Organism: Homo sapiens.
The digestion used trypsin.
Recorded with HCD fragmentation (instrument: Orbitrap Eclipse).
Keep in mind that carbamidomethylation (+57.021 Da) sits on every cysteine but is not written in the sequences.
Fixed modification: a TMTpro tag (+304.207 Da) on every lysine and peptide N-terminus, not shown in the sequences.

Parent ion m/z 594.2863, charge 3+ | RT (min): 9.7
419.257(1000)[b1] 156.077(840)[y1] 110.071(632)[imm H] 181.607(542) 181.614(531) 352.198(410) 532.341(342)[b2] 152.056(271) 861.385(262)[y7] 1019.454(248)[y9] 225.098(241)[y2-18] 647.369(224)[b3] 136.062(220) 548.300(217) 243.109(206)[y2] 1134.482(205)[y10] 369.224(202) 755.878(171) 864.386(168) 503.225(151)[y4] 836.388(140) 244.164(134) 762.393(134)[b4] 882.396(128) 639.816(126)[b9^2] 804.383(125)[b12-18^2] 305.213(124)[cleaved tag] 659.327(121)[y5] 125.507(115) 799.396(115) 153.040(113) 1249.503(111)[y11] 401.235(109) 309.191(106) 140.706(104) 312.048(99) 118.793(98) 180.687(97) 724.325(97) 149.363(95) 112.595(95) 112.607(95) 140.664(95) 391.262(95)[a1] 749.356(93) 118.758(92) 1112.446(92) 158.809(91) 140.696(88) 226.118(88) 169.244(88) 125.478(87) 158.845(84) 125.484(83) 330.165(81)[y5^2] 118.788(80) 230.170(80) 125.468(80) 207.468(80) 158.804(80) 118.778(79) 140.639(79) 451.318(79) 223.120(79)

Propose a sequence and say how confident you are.
  NIDDGTSDRPYSH (confidence 99%)

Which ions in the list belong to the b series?
b1, b2, b3, b4 and b9.

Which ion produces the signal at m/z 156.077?
What appears at m/z 156.077 is y1, namely the last residue (H), charge 1+.

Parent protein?
Large ribosomal subunit protein eL27 (RPL27, P61353), residues 28 to 40.